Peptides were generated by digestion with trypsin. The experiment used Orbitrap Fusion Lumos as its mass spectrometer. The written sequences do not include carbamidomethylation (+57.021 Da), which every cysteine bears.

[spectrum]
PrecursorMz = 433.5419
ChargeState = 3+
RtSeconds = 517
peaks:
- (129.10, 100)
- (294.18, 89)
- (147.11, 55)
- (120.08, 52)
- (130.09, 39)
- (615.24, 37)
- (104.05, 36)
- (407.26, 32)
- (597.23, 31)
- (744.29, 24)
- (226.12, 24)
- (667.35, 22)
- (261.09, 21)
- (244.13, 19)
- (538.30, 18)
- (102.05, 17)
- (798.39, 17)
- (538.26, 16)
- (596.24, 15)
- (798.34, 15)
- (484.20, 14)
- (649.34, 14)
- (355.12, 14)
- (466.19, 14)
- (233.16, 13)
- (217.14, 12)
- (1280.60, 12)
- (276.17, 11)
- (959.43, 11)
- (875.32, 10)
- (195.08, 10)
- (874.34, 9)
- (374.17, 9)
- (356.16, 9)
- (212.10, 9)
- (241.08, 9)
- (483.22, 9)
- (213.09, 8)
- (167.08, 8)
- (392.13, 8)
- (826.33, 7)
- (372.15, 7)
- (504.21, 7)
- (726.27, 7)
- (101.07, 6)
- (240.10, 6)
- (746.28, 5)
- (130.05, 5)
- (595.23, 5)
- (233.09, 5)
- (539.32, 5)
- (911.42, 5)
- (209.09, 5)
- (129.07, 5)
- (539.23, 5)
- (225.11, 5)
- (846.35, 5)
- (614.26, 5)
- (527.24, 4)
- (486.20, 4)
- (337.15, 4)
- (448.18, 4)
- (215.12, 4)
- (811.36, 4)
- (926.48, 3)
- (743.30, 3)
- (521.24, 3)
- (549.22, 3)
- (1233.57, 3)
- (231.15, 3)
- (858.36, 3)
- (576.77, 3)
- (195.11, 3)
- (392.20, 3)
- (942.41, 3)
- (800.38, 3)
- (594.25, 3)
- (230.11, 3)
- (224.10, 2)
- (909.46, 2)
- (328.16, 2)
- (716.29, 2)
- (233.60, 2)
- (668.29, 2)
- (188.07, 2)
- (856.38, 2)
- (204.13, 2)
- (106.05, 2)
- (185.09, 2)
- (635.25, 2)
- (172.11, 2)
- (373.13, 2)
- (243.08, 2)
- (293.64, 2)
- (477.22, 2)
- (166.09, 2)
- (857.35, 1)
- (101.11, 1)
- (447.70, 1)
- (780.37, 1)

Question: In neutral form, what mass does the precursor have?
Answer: 1297.604 Da, i.e. (m/z − 1.00728) × 3.

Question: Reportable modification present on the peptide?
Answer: The answer is no.

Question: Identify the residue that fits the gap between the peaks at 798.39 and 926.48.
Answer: Between the peaks lies a gap of 128.09, matching lysine (K), for which the residue mass is 128.09.

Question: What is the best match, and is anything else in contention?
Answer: QEDKMEMLFK [very high, 99%]

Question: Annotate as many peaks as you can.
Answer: y1 = 147.11 | y2 = 294.18 | y3 = 407.26 | y3++ = 204.13 | y4 = 538.30 | y5 = 667.35 | y6 = 798.39 | y7 = 926.48 | b3 = 373.13 | y1-H2O = 129.10 | y1-NH3 = 130.09 | y2-H2O = 276.17 | y5-H2O = 649.34 | y6-H2O = 780.37 | y7-NH3 = 909.46 | y9-H2O++ = 576.77 | b2-H2O = 240.10 | b2-NH3 = 241.08 | b4-H2O = 483.22 | b4-NH3 = 484.20 | b5-H2O = 614.26 | b5-NH3 = 615.24 | b6-H2O = 743.30 | b6-NH3 = 744.29 | b6-H2O++ = 372.15 | b7-H2O = 874.34 | b7-NH3 = 875.32 | a1 = 101.07 | a2 = 230.11 | internal ME-H2O = 243.08 | internal DK = 244.13 | internal ME = 261.09 | internal EML = 374.17 | internal MEM = 392.13 | internal MLF = 392.20 | internal EDKM = 504.21 | internal EMLF = 521.24 | immonium K = 101.11 | immonium E = 102.05 | immonium M = 104.05 | immonium F = 120.08

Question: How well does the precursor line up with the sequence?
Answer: Against the calculated m/z of 433.5422, the error is -0.6 ppm.